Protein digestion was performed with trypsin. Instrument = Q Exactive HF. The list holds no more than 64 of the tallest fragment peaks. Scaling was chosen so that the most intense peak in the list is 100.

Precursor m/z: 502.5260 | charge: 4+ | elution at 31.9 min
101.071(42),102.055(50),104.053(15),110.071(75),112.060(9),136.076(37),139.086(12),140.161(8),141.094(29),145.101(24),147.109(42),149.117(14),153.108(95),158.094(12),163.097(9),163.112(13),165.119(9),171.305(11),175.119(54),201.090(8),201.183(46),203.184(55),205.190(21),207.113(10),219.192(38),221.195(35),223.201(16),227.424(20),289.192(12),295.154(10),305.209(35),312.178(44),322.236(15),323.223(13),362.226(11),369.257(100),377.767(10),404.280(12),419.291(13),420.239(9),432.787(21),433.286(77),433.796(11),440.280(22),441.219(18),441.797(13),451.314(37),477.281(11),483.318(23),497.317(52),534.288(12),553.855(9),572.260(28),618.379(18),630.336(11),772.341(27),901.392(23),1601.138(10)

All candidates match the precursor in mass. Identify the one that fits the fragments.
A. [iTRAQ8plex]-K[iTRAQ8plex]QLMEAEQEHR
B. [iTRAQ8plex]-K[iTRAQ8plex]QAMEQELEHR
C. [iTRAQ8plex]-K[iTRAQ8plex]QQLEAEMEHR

The answer is C, [iTRAQ8plex]-K[iTRAQ8plex]QQLEAEMEHR. Matched b and y ions stand at 5 for A, 5 for B and 11 for C.

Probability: 0.99
Explained peaks:
| m/z | ion |
|---|---|
| 369.257 | b1 2+ |
| 433.286 | b2 2+ |
| 110.071 | Imm-H |
| 175.119 | y1 |
| 497.317 | b3 2+ |
| 102.055 | Imm-E |
| 312.178 | y2 |
| 101.071 | Imm-Q |
| 305.209 | intact tag |
| 572.260 | y4 |
| 772.341 | y6 |
| 901.392 | y7 |
| 618.379 | b5 2+ |
| 441.219 | y3 |
| 104.053 | Imm-M |
| 158.094 | y1-NH3 |
| 295.154 | y2-NH3 |
| 553.855 | b4 2+ |